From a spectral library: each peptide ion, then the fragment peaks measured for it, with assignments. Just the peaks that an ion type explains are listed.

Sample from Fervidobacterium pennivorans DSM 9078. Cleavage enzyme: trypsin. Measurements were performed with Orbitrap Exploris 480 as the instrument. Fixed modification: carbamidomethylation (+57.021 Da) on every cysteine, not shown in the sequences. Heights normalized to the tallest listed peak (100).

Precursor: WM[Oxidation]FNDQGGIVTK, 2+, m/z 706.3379
120.08 (19) immonium F | 129.10 (72) y1-H2O |
130.09 (18) y1-NH3 | 147.11 (43) y1 |
159.09 (100) immonium W | 228.13 (10) GGI internal |
230.15 (9) y2-H2O | 248.16 (45) y2 |
270.12 (14) b2-CH4SO | 334.12 (34) b2 |
347.23 (24) y3 | 574.35 (26) y6 |
685.39 (11) y7-NH3 | 702.41 (15) y7 |
817.44 (21) y8 | 914.46 (7) y9-NH3 |
931.48 (28) y9 | 1078.55 (68) y10 |
1161.59 (17) y11-CH4SO | 1225.59 (12) y11
How sure: 99%

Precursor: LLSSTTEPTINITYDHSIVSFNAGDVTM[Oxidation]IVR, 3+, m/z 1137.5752
175.12 (25) y1 | 199.18 (98) a2 |
227.18 (70) b2 | 296.20 (15) b3-H2O |
314.21 (24) b3 | 383.23 (16) b4-H2O |
426.23 (17) PTIN internal | 539.32 (13) PTINI internal |
618.32 (15) y5-NH3 | 670.42 (12) y6-CH4SO |
714.37 (13) b7-H2O | 734.42 (19) y6 |
906.47 (19) y8 | 977.51 (17) y9 |
1091.55 (21) y10 | 1184.58 (20) y21²⁺ |
1238.63 (16) y11 | 1261.65 (27) y12-CH4SO |
1325.67 (39) y12 | 1331.67 (23) y24-NH3²⁺ |
1340.18 (100) y24²⁺ | 1354.70 (21) b13-NH3 |
1396.19 (20) y25-NH3²⁺ | 1404.71 (14) y25²⁺ |
1424.70 (37) y13 | 1455.22 (23) y26²⁺ |
1624.85 (14) y15 | 1761.88 (13) y16
How sure: 99%